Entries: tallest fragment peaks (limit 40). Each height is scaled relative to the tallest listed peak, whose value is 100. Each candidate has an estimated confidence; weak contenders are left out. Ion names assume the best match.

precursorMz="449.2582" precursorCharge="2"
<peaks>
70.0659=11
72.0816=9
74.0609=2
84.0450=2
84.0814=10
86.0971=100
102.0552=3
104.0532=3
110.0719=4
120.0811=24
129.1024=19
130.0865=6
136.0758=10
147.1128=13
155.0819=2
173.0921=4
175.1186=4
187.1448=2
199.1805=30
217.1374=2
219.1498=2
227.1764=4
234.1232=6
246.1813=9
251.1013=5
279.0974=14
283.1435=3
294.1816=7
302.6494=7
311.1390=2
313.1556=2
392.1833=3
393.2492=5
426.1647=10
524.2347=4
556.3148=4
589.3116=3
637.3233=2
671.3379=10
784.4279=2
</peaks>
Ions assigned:
- y1 +K, 147.1128
- y2 +V, 246.1813
- y3 +F, 393.2492
- y4 +Y, 556.3148
- y5 +D, 671.3379
- y6 +I, 784.4279
- b2 +LI, 227.1764
- y1-H2O, 129.1024
- y1-NH3, 130.0865
- a2, 199.1805
- int. DY-CO, 251.1013
- int. DY, 279.0974
- int. YF-CO, 283.1435
- int. YF, 311.1390
- int. IDY, 392.1833
- int. DYF, 426.1647
- imm. V, 72.0816
- imm. K-NH3, 84.0814
- imm. L/I, 86.0971
- imm. F, 120.0811
- imm. Y, 136.0758
Proposed sequence: LIDYFVK, probability 99%
Calculated mass: 896.5008 Da | Precursor mass error: +1.2 ppm | Explained intensity: 80%

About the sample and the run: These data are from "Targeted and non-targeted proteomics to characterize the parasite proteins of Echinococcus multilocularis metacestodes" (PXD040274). Sample organism: Echinococcus multilocularis. Experimental condition: material: metacestode vesicle tissue; method: nanoLC C18, Q Exactive, data-dependent label-free. Digestion enzyme: trypsin. Fragmentation method: HCD.